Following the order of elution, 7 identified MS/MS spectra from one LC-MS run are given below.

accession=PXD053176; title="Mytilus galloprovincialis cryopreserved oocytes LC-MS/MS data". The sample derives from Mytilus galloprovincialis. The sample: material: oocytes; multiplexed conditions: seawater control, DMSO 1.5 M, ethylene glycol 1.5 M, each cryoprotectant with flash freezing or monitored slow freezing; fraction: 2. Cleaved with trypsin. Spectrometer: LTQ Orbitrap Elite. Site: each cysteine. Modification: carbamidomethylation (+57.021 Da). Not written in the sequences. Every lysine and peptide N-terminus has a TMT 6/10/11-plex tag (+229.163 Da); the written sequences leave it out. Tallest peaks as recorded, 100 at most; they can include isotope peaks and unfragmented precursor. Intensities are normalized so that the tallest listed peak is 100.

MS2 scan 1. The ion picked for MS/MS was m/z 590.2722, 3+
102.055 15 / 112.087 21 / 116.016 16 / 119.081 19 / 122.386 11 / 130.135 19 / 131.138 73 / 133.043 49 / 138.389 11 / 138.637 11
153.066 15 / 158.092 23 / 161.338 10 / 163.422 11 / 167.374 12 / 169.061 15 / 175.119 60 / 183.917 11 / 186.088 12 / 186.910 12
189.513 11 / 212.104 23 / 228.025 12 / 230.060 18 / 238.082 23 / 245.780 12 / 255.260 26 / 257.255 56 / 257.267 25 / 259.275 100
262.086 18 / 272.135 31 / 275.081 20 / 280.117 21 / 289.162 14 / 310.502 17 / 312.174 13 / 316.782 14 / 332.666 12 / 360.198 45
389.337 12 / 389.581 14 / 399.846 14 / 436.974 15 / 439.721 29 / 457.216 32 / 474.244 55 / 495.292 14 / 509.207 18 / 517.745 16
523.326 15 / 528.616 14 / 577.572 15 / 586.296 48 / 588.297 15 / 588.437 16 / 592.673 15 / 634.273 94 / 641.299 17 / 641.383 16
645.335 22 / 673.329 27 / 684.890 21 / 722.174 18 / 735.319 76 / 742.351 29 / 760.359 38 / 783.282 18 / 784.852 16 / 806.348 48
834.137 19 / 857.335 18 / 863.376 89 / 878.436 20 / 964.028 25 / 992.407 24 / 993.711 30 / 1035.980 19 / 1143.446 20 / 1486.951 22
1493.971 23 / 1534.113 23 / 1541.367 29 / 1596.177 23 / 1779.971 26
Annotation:
m/z 102.055: immonium E
m/z 112.087: immonium R-NH3
m/z 130.135: reporter
m/z 131.138: reporter
m/z 133.043: immonium C(cam)
m/z 158.092: y1-NH3
m/z 175.119: y1
m/z 272.135: y2-NH3
m/z 289.162: y2
m/z 360.198: y3
m/z 457.216: y4-NH3
m/z 474.244: y4
m/z 517.745: b8++
m/z 586.296: b3-NH3
m/z 634.273: y5
m/z 673.329: b4-NH3
m/z 735.319: y6
m/z 760.359: b5-NH3
m/z 806.348: y7
m/z 863.376: y8
m/z 992.407: y9
Plausible peptides: {"RGCSSEGATCNANR": "99%"}
Mass error: +0.2 ppm | Matched intensity: 42% | Observed mass: 1767.795 Da

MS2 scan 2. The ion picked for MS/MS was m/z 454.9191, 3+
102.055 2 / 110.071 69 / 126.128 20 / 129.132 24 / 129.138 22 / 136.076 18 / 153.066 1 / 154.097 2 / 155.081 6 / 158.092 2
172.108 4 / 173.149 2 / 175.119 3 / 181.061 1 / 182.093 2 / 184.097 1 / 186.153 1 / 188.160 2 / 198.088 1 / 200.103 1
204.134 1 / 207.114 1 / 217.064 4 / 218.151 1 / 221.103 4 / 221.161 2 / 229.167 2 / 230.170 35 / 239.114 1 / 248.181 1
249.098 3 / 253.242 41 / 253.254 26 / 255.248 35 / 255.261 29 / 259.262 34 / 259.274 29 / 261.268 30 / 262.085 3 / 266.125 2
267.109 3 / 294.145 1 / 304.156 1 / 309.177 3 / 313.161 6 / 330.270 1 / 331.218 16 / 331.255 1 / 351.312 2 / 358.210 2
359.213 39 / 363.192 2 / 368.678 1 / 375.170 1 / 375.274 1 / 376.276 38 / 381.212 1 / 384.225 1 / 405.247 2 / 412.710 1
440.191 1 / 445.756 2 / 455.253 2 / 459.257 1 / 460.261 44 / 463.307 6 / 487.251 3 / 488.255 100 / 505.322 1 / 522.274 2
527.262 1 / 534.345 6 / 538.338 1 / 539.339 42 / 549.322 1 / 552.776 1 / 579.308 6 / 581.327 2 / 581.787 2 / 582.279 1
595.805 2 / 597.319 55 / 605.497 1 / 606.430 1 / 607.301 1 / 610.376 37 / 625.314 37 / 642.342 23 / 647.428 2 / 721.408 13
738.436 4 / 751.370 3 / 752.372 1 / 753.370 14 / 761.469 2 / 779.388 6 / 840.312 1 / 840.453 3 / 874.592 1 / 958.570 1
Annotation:
m/z 102.055: immonium E
m/z 110.071: immonium H
m/z 126.128: reporter
m/z 129.132: reporter
m/z 129.138: reporter
m/z 136.076: immonium Y
m/z 172.108: int(QA-CO)
m/z 200.103: int(QA)
m/z 230.170: cleaved tag
m/z 239.114: int(EH-CO)
m/z 249.098: int(EH-H2O)
m/z 266.125: int(HQ)
m/z 267.109: int(EH)
m/z 304.156: b3-H2O++
m/z 313.161: b3++
m/z 331.218: a1
m/z 359.213: b1
m/z 368.678: b4-NH3++
m/z 376.276: y1
m/z 412.710: b5++
m/z 460.261: a2
m/z 488.255: b2
m/z 539.339: y2
m/z 597.319: a3
m/z 607.301: b3-H2O
m/z 610.376: y3
m/z 625.314: b3
m/z 721.408: y4-NH3
m/z 738.436: y4
m/z 753.370: b4
Plausible peptides: {"EEHQAYK": "99%"}
Mass error: +0.7 ppm | Matched intensity: 64% | Observed mass: 1361.735 Da

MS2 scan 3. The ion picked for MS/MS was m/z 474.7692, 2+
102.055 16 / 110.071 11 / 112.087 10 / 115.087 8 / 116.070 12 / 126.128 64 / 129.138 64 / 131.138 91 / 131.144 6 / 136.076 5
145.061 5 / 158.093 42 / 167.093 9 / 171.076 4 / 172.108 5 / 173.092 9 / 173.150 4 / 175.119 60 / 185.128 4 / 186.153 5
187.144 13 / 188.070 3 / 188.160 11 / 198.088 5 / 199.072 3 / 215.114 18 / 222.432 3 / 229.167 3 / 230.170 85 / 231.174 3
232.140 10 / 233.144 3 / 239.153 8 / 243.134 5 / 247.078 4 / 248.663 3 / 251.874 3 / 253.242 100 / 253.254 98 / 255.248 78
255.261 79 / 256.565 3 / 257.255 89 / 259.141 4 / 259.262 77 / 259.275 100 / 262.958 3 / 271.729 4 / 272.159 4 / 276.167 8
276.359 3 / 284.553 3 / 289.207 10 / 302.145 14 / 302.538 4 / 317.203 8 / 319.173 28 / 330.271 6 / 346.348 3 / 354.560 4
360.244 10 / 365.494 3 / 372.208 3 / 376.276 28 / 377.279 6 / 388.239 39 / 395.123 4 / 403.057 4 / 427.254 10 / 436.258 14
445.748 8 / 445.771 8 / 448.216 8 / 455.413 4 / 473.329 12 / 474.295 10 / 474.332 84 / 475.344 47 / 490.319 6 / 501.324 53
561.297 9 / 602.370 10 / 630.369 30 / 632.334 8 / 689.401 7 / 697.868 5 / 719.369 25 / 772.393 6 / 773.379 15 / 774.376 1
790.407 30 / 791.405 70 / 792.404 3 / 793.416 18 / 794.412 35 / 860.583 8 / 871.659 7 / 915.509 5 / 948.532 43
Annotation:
m/z 102.055: immonium E
m/z 112.087: immonium R-NH3
m/z 126.128: reporter
m/z 129.138: reporter
m/z 131.138: reporter
m/z 131.144: reporter
m/z 158.093: y1-NH3
m/z 175.119: y1
m/z 215.114: y2-NH3
m/z 230.170: cleaved tag
m/z 231.174: cleaved tag isotope
m/z 232.140: y2
m/z 233.144: y2 isotope
m/z 289.207: a1
m/z 302.145: y3-NH3
m/z 317.203: b1
m/z 319.173: y3
m/z 360.244: a2
m/z 388.239: b2
m/z 448.216: y4
m/z 501.324: b3
m/z 561.297: y5
m/z 602.370: a4
m/z 630.369: b4
m/z 632.334: y6
m/z 948.532: p
Plausible peptides: {"SALESGR": "98%"}
Mass error: -0.1 ppm | Matched intensity: 36% | Observed mass: 947.524 Da

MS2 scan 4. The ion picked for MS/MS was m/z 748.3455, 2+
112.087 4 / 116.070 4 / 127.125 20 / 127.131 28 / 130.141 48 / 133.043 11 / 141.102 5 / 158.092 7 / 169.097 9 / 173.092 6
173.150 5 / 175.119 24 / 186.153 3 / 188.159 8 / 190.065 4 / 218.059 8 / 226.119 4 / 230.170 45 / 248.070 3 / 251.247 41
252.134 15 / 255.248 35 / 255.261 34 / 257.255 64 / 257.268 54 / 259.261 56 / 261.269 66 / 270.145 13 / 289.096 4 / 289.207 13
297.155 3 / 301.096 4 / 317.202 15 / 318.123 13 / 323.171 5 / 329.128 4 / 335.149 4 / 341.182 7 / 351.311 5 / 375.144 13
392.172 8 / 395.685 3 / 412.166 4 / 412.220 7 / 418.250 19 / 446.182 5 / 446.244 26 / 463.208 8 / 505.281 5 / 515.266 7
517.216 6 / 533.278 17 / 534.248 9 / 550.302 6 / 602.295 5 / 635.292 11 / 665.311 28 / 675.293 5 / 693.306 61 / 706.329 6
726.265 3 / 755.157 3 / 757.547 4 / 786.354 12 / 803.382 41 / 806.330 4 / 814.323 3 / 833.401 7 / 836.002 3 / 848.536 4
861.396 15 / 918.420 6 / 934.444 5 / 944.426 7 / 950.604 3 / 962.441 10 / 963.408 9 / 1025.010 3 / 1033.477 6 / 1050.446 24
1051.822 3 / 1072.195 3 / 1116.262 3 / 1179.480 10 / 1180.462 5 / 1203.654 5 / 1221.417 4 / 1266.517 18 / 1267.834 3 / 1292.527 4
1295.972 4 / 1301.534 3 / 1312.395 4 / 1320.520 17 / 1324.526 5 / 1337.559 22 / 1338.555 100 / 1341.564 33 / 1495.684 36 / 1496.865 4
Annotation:
m/z 112.087: immonium R-NH3
m/z 127.125: reporter
m/z 127.131: reporter
m/z 130.141: reporter
m/z 133.043: immonium C(cam)
m/z 158.092: y1-NH3
m/z 175.119: y1
m/z 230.170: cleaved tag
m/z 252.134: int(PAT-H2O)
m/z 270.145: int(PAT)
m/z 289.096: int(AGC)
m/z 289.207: a1
m/z 317.202: b1
m/z 318.123: y2-NH3
m/z 329.128: int(CPA)
m/z 335.149: y2
m/z 341.182: int(PATA)
m/z 375.144: y3-NH3
m/z 392.172: y3
m/z 412.220: int(PATAA)
m/z 418.250: a2
m/z 446.182: y4-NH3
m/z 446.244: b2
m/z 463.208: y4
m/z 505.281: a3
m/z 515.266: b3-H2O
m/z 517.216: y5-NH3
m/z 533.278: b3
m/z 534.248: y5
m/z 635.292: y6
m/z 665.311: a4
m/z 675.293: b4-H2O
m/z 693.306: b4
m/z 706.329: y7
m/z 786.354: y8-NH3
m/z 803.382: y8
m/z 833.401: a6
m/z 861.396: b6
m/z 934.444: a7
m/z 944.426: b7-H2O
m/z 962.441: b7
m/z 963.408: y9
m/z 1033.477: b8
m/z 1050.446: y10
m/z 1179.480: y11
m/z 1495.684: p
Plausible peptides: {"SESCPATAAGCR": "99%"}
Mass error: +0.4 ppm | Matched intensity: 49% | Observed mass: 1494.676 Da

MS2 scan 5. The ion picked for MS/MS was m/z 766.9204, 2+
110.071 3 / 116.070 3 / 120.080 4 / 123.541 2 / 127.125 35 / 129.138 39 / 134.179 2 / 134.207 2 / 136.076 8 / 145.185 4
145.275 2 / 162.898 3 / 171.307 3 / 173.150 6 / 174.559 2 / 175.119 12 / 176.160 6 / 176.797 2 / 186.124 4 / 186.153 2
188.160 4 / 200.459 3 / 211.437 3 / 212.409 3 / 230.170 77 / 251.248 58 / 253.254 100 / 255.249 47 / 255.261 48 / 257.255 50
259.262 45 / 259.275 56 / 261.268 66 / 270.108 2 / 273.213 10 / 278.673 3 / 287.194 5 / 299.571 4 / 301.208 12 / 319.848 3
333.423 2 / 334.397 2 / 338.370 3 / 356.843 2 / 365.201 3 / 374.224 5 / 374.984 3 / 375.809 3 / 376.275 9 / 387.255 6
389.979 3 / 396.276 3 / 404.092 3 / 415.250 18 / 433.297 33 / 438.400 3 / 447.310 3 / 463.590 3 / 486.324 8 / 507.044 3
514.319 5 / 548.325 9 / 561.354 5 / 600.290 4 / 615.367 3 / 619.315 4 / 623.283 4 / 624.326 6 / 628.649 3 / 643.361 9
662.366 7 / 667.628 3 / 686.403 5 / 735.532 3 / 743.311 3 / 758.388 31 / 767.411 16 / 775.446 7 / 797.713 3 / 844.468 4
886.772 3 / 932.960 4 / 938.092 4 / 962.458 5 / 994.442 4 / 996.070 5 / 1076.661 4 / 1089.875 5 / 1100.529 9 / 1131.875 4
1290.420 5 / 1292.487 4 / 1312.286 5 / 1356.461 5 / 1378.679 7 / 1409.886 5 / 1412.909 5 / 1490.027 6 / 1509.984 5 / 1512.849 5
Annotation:
m/z 127.125: reporter
m/z 129.138: reporter
m/z 230.170: cleaved tag
m/z 273.213: a1
m/z 301.208: b1
m/z 376.275: y1
m/z 387.255: a2
m/z 415.250: b2
m/z 433.297: y2
m/z 486.324: a3
m/z 514.319: b3
m/z 548.325: y3
m/z 615.367: a4
m/z 643.361: b4
m/z 662.366: y4
m/z 758.388: b5
m/z 775.446: y5
Plausible peptides: {"ANVEDINDGK": "99%"}
Mass error: +1.0 ppm | Matched intensity: 29% | Observed mass: 1531.826 Da

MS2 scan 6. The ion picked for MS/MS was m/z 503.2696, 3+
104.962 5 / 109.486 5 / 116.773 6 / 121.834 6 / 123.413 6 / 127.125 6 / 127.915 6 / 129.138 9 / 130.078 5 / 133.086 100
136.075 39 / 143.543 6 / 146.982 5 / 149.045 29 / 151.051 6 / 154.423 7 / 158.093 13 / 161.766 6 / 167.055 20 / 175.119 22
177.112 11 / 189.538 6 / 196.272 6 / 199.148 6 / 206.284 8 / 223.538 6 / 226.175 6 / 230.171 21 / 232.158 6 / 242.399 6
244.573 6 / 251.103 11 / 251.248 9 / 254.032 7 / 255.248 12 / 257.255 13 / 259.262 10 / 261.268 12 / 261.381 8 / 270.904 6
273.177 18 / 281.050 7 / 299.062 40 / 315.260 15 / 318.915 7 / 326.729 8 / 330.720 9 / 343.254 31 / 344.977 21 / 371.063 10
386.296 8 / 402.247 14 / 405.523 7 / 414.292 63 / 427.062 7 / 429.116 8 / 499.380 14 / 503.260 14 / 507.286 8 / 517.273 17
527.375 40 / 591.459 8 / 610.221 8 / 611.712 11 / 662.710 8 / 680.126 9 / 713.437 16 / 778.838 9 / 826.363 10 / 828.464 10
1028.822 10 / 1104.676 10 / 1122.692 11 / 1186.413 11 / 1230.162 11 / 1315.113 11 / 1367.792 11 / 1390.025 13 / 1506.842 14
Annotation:
m/z 127.125: reporter
m/z 129.138: reporter
m/z 136.075: immonium Y
m/z 158.093: y1-NH3
m/z 175.119: y1
m/z 230.171: cleaved tag
m/z 315.260: a1
m/z 343.254: b1
m/z 386.296: a2
m/z 402.247: y3
m/z 414.292: b2
m/z 499.380: a3
m/z 517.273: y4
m/z 527.375: b3
m/z 713.437: b5
m/z 828.464: b6
Plausible peptides: {"LALADDYDQVR": "99%"}
Mass error: -0.8 ppm | Matched intensity: 33% | Observed mass: 1506.787 Da

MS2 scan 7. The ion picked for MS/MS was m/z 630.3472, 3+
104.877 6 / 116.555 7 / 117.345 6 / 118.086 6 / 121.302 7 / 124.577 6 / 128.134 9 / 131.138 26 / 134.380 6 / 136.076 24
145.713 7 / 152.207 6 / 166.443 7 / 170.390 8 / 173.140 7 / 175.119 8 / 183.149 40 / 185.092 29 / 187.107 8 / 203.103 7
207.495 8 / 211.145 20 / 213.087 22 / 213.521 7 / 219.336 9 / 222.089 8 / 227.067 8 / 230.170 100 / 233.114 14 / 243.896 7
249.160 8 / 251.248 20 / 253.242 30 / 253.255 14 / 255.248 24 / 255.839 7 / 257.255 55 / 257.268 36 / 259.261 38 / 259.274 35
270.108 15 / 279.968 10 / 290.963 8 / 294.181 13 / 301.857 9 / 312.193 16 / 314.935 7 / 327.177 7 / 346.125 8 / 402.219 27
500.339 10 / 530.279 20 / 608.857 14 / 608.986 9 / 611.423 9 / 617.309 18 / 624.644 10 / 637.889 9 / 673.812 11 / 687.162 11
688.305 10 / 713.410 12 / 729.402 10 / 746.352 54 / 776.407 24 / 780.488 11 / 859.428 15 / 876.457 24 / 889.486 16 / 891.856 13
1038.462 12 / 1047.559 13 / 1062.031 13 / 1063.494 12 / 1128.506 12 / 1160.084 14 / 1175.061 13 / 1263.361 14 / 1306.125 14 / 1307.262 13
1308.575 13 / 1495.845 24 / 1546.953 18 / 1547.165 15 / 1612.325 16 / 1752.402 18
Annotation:
m/z 118.086: y1
m/z 128.134: reporter
m/z 131.138: reporter
m/z 230.170: cleaved tag
m/z 233.114: y2
m/z 402.219: b2
m/z 530.279: b3
m/z 608.857: b7++
m/z 617.309: b4
m/z 746.352: b5
m/z 859.428: b6
Plausible peptides: {"GDQSEIKPLTEDV": "90%"}
Mass error: +0.1 ppm | Matched intensity: 22% | Observed mass: 1888.020 Da